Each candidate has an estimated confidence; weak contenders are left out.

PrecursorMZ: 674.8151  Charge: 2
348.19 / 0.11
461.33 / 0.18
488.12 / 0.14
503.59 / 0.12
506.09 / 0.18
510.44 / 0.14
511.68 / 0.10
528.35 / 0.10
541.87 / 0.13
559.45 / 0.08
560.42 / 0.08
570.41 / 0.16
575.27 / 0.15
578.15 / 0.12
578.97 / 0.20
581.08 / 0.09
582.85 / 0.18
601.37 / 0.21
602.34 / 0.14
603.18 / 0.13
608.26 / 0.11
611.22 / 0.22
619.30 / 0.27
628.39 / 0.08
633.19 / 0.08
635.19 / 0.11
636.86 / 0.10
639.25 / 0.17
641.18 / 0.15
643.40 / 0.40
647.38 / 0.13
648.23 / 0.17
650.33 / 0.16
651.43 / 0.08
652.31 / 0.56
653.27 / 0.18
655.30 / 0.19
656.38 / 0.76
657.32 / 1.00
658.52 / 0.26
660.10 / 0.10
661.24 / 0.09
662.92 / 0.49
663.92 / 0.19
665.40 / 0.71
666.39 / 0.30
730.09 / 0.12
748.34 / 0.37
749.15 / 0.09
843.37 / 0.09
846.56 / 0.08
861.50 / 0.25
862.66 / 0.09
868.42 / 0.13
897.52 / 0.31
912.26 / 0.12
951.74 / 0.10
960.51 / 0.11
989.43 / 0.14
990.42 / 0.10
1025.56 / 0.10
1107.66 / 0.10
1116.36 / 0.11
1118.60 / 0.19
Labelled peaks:
  619.30 y_5
  748.34 y_6
  861.50 y_7
  989.43 y_8
  1118.60 y_9
  843.37 b_7
  601.37 b_5 or y_5-H2O
  665.40 precursor-H2O++
  749.15 y_6 M+1
  862.66 y_7 M+1
  990.42 y_8 M+1
Proposed peptides:
1) TEEQIEIDTDR [very high, 99%]
PTMs: none
Chemical formula: C54H89N15O25
Calculated mass: 1347.6154 Da
Cleavages seen: 6 of 10
Taxon: Ceratopteris richardii
Measured neutral mass: 1347.616 Da
Residues the ladder does not order: T1-E2, D8-R11

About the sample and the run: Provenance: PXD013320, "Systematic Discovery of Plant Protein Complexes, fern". This one is from Ceratopteris richardii. Experimental condition: run type: fraction series; material: frond extract; extract: native extract, size exclusion chromatography. The proteins were cleaved with trypsin. The measurements were made on Orbitrap Fusion. Fragments were measured at unit resolution, so match them within 0.5 m/z.